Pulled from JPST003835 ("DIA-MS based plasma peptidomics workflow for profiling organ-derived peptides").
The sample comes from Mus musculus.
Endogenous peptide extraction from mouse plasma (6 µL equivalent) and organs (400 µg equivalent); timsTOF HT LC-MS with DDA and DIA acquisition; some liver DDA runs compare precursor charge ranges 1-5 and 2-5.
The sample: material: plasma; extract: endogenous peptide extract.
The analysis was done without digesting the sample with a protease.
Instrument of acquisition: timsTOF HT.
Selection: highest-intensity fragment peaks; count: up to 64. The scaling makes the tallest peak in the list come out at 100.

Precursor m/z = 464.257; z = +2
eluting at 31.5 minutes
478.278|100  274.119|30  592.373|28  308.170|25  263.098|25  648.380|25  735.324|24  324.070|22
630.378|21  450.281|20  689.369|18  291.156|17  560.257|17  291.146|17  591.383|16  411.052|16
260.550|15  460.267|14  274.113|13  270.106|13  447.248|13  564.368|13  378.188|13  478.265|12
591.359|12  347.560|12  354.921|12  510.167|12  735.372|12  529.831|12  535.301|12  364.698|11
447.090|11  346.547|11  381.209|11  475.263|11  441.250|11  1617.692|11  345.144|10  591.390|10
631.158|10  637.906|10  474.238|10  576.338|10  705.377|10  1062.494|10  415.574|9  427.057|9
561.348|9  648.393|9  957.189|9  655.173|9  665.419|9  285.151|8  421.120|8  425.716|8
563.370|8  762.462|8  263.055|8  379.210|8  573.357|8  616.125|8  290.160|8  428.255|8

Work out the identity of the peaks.
478.278,b5
308.170,b3
263.098,y2-17
648.380,b7
630.378,b7-18
450.281,a5
460.267,b5-18
591.359,b6
379.210,b4
573.357,b6-18
290.160,b3-18

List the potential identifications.
- HGIAVIGNF [strong]

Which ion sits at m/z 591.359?
m/z 591.359 represents b6, namely the first 6 residues (HGIAVI), charge 1+.

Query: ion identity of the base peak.
Identity of m/z 478.278: b5 - the first 5 residues (HGIAV), charge 1+.

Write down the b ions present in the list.
b3, b4, b5, b6 and b7.

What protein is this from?
Kelch-like protein 9 (Klhl9, Q6ZPT1), residues 340 to 348; the same sequence is also encoded elsewhere (other genes: 1).